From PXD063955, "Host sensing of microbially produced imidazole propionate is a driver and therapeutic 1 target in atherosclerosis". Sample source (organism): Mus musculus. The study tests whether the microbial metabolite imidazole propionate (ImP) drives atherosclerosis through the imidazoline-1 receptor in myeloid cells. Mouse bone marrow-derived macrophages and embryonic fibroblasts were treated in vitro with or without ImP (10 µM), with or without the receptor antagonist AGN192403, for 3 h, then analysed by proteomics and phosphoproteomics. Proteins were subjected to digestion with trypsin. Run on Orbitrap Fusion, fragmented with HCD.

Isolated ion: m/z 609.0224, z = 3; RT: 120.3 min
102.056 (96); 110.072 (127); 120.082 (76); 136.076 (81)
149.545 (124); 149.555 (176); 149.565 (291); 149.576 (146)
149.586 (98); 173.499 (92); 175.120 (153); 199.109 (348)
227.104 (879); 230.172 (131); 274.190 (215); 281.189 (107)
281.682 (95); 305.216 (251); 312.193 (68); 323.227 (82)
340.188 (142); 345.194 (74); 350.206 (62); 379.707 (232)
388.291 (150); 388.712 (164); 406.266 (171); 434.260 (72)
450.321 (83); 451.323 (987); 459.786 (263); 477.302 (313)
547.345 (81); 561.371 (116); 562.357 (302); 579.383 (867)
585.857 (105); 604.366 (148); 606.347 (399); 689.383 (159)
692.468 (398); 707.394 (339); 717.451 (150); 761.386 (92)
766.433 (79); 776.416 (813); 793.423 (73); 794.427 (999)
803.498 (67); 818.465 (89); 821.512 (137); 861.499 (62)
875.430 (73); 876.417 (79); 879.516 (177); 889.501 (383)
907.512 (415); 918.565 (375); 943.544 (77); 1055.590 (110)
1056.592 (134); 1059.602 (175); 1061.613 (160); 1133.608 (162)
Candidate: [TMTpro]-TAETSLPEIQK[TMTpro] - 0.99
Formula: C68[13C]14H139N15[15N]4O26
Mass error: -2.0 ppm
Cleavages seen: 10 of 10
Residues whose order the peaks leave open: none
Peak labels:
ion	m/z
b5	794.427
y1	451.323
int(PE)	227.104
y2	579.383
b5-H2O	776.416
b6	907.512
b3	606.347
y3	692.468
b6-H2O	889.501
y5	918.565
int(PE-CO)	199.109
b4	707.394
b2	477.302
y2-NH3	562.357
y5^2+	459.786
tag ion	305.216
a6	879.516
b1	406.266
b8	1133.608
b4-H2O	689.383
int(LPE)	340.188
y4	821.512
y2-H2O	561.371
imm. E	102.056
y2-NH3^2+	281.682
a5	766.433
y4-H2O	803.498